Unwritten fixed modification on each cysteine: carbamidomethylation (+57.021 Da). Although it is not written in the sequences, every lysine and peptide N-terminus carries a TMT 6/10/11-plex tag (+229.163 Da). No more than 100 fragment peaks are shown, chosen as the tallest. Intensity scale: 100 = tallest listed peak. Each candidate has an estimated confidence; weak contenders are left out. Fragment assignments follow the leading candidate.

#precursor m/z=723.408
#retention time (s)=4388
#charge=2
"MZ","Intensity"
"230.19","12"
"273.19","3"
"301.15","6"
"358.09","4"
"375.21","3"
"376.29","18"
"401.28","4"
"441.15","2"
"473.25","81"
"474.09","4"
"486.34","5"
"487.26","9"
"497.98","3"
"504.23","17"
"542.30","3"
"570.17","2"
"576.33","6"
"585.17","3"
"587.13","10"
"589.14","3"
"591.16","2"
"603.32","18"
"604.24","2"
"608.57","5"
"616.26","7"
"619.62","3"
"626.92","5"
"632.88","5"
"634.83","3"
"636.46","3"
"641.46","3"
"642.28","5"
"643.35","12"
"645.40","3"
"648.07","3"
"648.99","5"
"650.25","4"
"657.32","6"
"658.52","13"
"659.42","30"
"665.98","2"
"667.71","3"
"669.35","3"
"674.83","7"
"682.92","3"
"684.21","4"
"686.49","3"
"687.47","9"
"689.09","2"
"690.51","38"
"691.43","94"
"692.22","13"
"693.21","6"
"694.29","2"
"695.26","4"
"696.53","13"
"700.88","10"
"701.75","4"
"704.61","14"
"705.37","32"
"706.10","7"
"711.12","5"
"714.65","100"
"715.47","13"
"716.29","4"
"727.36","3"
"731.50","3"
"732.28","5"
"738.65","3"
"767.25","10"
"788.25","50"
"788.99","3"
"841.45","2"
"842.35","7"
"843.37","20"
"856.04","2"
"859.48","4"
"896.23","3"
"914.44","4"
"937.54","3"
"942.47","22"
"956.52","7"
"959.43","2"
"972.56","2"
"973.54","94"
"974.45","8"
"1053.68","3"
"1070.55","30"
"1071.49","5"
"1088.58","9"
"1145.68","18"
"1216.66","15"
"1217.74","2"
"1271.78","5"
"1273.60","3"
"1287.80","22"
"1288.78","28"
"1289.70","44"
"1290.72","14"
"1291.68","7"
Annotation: 376.29 y1+ +K | 504.23 y2+ +Q | 603.32 y3+ +V | 731.50 y4+ +Q | 859.48 y5+ +Q | 973.54 y6+ +N | 1088.58 y7+ +D | 1145.68 y8+ +G | 301.15 b1+ +A | 473.25 b3+ +GD | 843.37 b6+ +NQQ | 942.47 b7+ +V | 1070.55 b8+ +Q | 486.34 y2-H2O+ | 956.52 y6-NH3+ | 570.17 b4-NH3+ | 273.19 a1+ | 914.44 a7+ | 487.26 y2-NH3+ or y6++ | 714.65 precursor-H2O++ | 474.09 b3+ isotope | 604.24 y3+ isotope | 974.45 y6+ isotope
Ranking:
* AGDNQQVQK (0.99)
Modifications: only the fixed ones | Theoretical neutral mass: 1444.8040 Da | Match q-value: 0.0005 | Specificity: one end was not made by the enzyme | Residues whose order the peaks leave open: none

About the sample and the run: The analysed material came from Rattus norvegicus. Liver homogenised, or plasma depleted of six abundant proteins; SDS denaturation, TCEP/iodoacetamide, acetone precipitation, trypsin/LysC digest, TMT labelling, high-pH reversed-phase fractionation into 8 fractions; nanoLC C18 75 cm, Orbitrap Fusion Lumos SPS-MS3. The sample: strain: Han Wistar (RjHan:WI); time: 12 weeks on diet; diet: CDAA and CSAA animals mixed in one TMT plex. Proteolytic enzyme: trypsin. The fragmentation method was CID, and the measurements were made on Orbitrap Fusion Lumos. Fragment m/z values are accurate only to about 0.5.